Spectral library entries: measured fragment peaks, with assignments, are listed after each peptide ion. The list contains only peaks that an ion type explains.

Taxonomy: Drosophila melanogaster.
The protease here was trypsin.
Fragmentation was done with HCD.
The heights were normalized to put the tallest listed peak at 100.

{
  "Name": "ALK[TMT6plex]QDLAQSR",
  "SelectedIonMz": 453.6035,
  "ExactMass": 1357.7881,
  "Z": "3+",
  "peak_list": {"461.248": [100, "y4"],"574.332": [73, "y5"],"175.119": [68, "y1"],"689.359": [59, "y6"],"230.170": [57, "intact tag"],"542.388": [50, "b3"],"390.210": [31, "y3"],"158.093": [30, "y1-NH3"],"326.722": [25, "b4-H2O++"],"245.125": [24, "y2-NH3"],"800.392": [20, "y7-NH3"],"200.103": [19, "internal-AQ"],"201.124": [19, "internal-DL-CO"],"262.151": [19, "y2"],"393.240": [18, "b5++"],"373.184": [17, "y3-NH3"],"335.727": [15, "b4++"],"817.419": [15, "y7"],"222.124": [14, "y4-H2O++"],"384.727": [12, "b5-NH3++"],"444.221": [12, "y4-NH3"],"112.087": [11, "imm(R-NH3)"],"327.212": [10, "b4-NH3++"],"785.473": [10, "b5"],"229.119": [9, "internal-DL"],"157.134": [8, "a2"],"670.444": [8, "b4"],"400.207": [6, "y7-H2O++"],"167.118": [6, "b2-H2O"],"372.200": [6, "y3-H2O"],"300.156": [5, "internal-DLA"],"216.098": [5, "internal-QS"]}
}
Match confidence: 0.99